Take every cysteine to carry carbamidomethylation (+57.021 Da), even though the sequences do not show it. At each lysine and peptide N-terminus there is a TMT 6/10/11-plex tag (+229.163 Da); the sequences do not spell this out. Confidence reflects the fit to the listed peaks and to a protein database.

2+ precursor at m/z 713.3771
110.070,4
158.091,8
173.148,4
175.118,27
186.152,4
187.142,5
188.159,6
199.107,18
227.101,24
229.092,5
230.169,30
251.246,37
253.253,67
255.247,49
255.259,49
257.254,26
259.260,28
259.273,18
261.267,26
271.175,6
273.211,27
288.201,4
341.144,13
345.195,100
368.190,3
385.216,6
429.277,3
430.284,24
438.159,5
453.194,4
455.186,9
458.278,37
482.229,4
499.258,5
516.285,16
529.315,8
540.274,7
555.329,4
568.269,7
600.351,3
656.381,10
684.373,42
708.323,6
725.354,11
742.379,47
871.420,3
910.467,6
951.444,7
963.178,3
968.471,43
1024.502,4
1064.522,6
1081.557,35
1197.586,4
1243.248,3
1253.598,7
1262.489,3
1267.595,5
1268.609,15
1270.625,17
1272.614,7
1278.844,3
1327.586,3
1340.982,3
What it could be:
1. DIPEPENNLR - 0.99
PTMs: only the fixed ones | Molecular formula: C58[13C]4H101N16[15N]O21 | Calculated mass: 1424.7462 Da | Explained intensity: 55% | Bond coverage: 8 of 9 | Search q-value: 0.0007 | Source protein: Nuclear pore complex protein Nup98-Nup96 (MGAL_10B024820, A0A8B6DUI3) | Position in protein: 701-710
Fragment matches: y1-NH3 at 158.09, y1 at 175.12, int. PE-CO at 199.11, int. PE at 227.10, int. NN at 229.09, cleaved tag at 230.17, y2-NH3 at 271.18, y2 at 288.20, int. PEN at 341.14, b1 at 345.20, y3-NH3 at 385.22, a2 at 430.28, int. PEPE at 453.19, int. PENN at 455.19, b2 at 458.28, y4-NH3 at 499.26, y4 at 516.29, b3 at 555.33, int. PENNL at 568.27, a4 at 656.38, b4 at 684.37, y6-NH3 at 725.35, y6 at 742.38, y7 at 871.42, b6 at 910.47, y8-NH3 at 951.44, y8 at 968.47, b7 at 1024.50, y9-NH3 at 1064.52, y9 at 1081.56

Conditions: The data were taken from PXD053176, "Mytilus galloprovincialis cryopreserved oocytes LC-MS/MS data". Sample organism: Mytilus galloprovincialis. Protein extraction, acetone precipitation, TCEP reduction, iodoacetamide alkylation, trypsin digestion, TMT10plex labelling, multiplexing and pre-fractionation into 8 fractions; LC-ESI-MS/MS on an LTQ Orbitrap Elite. The sample: material: oocytes; multiplexed conditions: seawater control, DMSO 1.5 M, ethylene glycol 1.5 M, each cryoprotectant with flash freezing or monitored slow freezing; fraction: 1. Digestion was done with trypsin. The spectra were recorded on LTQ Orbitrap Elite.